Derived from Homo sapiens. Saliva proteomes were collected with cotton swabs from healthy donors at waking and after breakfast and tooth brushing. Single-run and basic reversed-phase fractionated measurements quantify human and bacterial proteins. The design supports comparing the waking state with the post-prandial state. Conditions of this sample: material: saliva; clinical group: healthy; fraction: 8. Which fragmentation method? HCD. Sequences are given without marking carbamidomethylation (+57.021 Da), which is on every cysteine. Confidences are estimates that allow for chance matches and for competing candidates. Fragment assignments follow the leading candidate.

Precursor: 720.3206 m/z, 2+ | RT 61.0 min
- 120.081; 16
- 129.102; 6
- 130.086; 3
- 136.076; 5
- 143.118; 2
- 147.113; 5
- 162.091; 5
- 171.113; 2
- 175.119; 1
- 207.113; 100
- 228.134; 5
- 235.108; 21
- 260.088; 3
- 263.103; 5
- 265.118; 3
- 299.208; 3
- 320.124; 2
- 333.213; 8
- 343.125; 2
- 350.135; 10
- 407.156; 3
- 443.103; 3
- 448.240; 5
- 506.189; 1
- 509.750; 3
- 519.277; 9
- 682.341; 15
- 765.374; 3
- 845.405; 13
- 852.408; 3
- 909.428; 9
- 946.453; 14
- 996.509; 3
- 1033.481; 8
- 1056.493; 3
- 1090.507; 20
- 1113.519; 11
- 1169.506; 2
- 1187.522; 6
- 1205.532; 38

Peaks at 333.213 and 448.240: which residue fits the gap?
Delta = 115.027; match: aspartate (D) (residue mass 115.027).

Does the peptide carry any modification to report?
Yes (acetylation on the N-terminus).

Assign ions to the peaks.
y1 = 147.113, y3 = 333.213, y4 = 448.240, y5 = 519.277, y6 = 682.341, y7 = 845.405, y8 = 946.453, y9 = 1033.481, y10 = 1090.507, b3 = 350.135, b4 = 407.156, y1-H2O = 129.102, y1-NH3 = 130.086, a2 = 265.118, immonium Y = 136.076

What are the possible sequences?
- (ac)-YSGGSTYYADSVK (almost certain, 98%)

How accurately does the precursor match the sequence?
Calc. m/z 720.3199, error +1.0 ppm.

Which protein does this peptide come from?
Immunoglobulin heavy variable 3-53 (IGHV3-53, P01767), residues 71 to 83.

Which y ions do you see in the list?
y1, y3, y4, y5, y6, y7, y8, y9 and y10.

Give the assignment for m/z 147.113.
At m/z 147.113: y1, corresponding to the last residue (K), charge 1+.